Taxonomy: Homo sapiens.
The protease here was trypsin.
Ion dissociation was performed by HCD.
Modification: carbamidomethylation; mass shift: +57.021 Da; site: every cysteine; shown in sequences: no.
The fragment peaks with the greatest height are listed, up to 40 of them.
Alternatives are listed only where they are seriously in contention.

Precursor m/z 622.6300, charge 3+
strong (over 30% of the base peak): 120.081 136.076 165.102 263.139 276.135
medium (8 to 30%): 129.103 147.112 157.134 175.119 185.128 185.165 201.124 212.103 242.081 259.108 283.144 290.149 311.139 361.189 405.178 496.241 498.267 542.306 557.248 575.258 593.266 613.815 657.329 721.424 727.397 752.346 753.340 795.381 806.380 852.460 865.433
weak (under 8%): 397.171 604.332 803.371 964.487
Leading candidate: FQEFSPNYMGLEFKK via the M+1 peak
Assignment confidence: high
Mods: none | Chemical formula: C88H125N19O24S | Matched intensity: 49% | Protein: Ephrin-B1 (EFNB1, P98172) | Measured neutral mass: 1864.868 Da (M+1 peak)
Peaks accounted for: 120.081 (imm. F), 129.103 (y1-H2O), 136.076 (imm. Y), 147.112 (y1), 212.103 (PN internal), 259.108 (b2-NH3), 276.135 (b2), 405.178 (b3), 613.815 (y10^2), 657.329 (y11^2), 721.424 (y6), 795.381 (y13^2), 852.460 (y7)